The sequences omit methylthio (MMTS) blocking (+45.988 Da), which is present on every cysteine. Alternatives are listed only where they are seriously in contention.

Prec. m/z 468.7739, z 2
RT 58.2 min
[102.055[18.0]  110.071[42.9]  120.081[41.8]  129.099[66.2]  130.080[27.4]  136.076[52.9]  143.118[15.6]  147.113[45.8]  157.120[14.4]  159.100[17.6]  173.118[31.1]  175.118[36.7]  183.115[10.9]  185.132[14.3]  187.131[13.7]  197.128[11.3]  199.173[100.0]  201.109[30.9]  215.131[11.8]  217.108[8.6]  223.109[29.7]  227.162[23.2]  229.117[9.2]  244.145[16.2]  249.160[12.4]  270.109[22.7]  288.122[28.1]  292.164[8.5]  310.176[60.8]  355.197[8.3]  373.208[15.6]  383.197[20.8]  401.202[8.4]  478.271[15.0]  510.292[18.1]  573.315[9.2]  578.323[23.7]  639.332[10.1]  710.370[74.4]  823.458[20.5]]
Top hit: IIAESIYK, 0.99
Elemental formula: C44H73N9O13
Monoisotopic mass: 935.5328 Da
Residues whose order the peaks leave open: S5-I6
Peaks accounted for: 102.055 (E immonium), 136.076 (Y immonium), 147.113 (y1), 270.109 (internal-AES-H2O), 288.122 (internal-AES), 292.164 (y2-H2O), 310.176 (y2), 401.202 (internal-IAES), 510.292 (y4), 639.332 (y5), 710.370 (y6), 823.458 (y7)

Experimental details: Source species: Gallus gallus. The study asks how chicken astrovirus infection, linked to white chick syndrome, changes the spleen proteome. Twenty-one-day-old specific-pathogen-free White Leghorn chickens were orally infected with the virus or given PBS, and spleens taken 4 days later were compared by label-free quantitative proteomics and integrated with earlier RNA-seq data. The sample: strain: specific-pathogen-free White Leghorn; material: spleen; time: 4 days post-infection. Proteolysis was carried out with trypsin. Instrument for these spectra: Q Exactive.